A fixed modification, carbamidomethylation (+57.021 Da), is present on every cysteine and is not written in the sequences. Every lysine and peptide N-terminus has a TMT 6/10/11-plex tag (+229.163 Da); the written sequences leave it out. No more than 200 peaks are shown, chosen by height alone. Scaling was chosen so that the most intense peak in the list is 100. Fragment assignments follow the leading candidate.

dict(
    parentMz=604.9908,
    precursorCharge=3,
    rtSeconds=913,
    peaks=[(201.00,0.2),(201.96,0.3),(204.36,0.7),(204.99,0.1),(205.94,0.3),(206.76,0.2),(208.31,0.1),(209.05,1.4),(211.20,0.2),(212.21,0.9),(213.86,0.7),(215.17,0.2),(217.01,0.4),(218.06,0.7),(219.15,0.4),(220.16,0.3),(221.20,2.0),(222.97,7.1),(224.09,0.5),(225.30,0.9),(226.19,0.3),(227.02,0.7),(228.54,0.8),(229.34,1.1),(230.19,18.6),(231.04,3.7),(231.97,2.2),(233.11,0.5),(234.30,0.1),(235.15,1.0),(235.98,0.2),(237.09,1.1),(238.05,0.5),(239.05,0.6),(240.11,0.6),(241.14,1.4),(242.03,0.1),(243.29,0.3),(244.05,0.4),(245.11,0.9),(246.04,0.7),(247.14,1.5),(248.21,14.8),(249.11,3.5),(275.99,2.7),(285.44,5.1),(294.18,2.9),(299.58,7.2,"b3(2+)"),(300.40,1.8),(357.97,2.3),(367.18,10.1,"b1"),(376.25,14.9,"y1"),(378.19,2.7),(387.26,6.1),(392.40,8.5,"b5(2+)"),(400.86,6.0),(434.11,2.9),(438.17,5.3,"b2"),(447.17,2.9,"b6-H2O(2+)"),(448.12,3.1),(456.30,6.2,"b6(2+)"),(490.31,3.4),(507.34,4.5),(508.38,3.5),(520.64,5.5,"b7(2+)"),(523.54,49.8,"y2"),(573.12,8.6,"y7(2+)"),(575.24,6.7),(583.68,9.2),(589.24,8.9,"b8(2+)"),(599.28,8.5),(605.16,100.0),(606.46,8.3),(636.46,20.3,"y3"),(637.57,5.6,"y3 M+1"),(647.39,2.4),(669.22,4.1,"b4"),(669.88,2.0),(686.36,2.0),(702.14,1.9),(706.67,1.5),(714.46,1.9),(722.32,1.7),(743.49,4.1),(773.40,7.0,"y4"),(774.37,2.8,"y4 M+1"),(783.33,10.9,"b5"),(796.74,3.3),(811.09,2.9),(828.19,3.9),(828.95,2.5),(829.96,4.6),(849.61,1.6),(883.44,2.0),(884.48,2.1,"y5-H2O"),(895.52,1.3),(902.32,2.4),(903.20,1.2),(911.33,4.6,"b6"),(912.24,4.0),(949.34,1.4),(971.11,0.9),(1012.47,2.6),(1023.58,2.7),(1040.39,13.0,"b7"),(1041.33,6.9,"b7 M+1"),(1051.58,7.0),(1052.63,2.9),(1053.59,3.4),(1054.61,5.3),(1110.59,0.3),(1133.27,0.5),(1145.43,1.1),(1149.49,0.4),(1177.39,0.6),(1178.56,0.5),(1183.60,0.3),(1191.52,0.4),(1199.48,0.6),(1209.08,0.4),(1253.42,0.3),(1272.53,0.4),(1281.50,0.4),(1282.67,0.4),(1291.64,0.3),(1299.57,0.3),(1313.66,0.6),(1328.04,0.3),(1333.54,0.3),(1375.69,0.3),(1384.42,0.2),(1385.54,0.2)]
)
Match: HACANQEHIFK (0.99)
Modified residues: only the fixed ones
Molecular formula: C74[13C]8H127N21[15N]2O21S
Mass error: -0.1 ppm
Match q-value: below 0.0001
Protein match: Agrin (Agrn, A2ASQ1)
Protein positions: 196-206
Observed mass: 1811.951 Da
Order taken from the database: none

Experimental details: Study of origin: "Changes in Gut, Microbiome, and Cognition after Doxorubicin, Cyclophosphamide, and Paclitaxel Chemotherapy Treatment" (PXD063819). The material is from Mus musculus. The protease used was trypsin. Mass spectrometer: Orbitrap Eclipse. Fragment m/z values are accurate only to about 0.5.